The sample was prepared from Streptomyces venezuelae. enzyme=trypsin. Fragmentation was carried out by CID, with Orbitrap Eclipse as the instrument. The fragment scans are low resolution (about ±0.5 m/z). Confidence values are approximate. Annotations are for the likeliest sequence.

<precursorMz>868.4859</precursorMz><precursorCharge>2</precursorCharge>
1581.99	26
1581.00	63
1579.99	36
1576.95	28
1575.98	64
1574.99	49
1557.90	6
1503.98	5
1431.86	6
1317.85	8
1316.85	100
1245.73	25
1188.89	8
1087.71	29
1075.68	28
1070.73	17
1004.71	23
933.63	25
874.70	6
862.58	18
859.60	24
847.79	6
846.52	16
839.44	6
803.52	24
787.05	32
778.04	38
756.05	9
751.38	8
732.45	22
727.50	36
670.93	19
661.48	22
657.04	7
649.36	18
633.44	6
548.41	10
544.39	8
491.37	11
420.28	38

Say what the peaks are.
420.28 b1, 491.37 b2, 544.39 b9^2+, 548.41 b3, 633.44 a4, 649.36 y6, 661.48 b4, 670.93 b12^2+, 727.50 b13^2+, 732.45 b5, 778.04 b14^2+, 803.52 b6, 859.60 precursor-H2O^2+, 862.58 y8, 874.70 b7, 933.63 y9, 1004.71 y10, 1070.73 b9-NH3, 1075.68 y11, 1087.71 b9, 1188.89 y12, 1245.73 y13, 1316.85 y14, 1317.85 y14 isotope

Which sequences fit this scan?
1) [TMTpro]-DAGLAAAGRPGVITY (confidence 0.99)

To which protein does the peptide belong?
FO synthase (fbiC, A0A5P2CSX0), residues 59 to 73.

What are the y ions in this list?
y6, y8, y9, y10, y11, y12, y13 and y14.

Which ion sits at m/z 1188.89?
m/z 1188.89 is labelled y12, which refers to the last 12 residues (LAAAGRPGVITY), charge 1+.

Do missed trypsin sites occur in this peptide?
No.